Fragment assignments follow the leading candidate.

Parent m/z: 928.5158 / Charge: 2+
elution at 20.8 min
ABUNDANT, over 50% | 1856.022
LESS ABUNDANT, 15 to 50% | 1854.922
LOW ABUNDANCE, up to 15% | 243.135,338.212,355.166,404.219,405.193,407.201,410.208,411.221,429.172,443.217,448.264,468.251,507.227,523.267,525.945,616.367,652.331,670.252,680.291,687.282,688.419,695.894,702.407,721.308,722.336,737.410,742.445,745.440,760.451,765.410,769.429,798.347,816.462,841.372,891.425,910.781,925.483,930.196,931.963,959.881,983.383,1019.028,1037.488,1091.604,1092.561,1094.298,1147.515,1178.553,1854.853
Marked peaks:
y4	404.219
y6	616.367
y11	1091.604
y16++	816.462
b3	338.212
b6	652.331
b7	765.410
precursor	1856.022
Assignment: [Gln->pyro-Glu]-QLLEQGIPAHAVIVGEAK
Estimated confidence: highly likely
Other possibilities: -
Mods: cyclisation to pyroglutamate on the N-terminus
Calculated monoisotopic mass: 1855.0203 Da
Mass error: -1.8 ppm
Share of listed intensity explained: 47%
Protein: Glycosyl transferase group 1 (Amuc_0442, B2UNG8)
Residues the ladder does not order: Q1-L2, E4-G6, P8-V12, I13-V14, G15-K18

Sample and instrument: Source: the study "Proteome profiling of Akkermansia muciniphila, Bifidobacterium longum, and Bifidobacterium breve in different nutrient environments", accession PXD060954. Taxon: Akkermansia muciniphila ATCC BAA-835. Sample conditions: strain: ATCC BAA-835; treatment: monoculture; medium: BHI base medium; material: cell pellet; time: 24 h. The peptides result from digestion with trypsin. Instrument used: timsTOF Pro.